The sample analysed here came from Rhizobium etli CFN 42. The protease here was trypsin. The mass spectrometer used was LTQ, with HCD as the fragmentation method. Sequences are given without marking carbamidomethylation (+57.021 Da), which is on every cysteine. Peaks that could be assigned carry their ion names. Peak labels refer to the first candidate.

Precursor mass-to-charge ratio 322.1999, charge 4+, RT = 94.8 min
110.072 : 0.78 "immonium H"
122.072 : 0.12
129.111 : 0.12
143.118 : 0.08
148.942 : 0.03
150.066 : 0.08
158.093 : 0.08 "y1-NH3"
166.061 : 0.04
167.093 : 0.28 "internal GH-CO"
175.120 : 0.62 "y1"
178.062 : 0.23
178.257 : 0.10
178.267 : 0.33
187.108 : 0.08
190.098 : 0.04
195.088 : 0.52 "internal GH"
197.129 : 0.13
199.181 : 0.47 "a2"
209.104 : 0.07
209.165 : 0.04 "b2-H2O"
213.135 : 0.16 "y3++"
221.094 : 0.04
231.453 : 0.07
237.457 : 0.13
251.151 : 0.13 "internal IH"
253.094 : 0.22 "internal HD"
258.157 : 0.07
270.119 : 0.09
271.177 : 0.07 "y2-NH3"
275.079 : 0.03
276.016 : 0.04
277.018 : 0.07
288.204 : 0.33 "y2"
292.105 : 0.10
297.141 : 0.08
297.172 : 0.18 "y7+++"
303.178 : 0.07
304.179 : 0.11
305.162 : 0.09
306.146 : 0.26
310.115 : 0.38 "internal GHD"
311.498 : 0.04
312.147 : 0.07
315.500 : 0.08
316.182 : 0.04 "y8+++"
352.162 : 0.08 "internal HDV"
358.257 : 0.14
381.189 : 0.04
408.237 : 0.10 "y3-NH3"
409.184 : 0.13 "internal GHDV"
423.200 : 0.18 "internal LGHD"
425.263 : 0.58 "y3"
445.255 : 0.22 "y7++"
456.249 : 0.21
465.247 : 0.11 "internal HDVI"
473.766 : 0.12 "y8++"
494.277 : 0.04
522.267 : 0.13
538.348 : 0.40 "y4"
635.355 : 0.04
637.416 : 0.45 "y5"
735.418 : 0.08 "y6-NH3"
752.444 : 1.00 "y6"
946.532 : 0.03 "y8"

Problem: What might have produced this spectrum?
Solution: LLLGHDVIHLR 99%

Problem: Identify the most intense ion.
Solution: The ion y6 accounts for m/z 752.444: the last 6 residues (DVIHLR), charge 1+.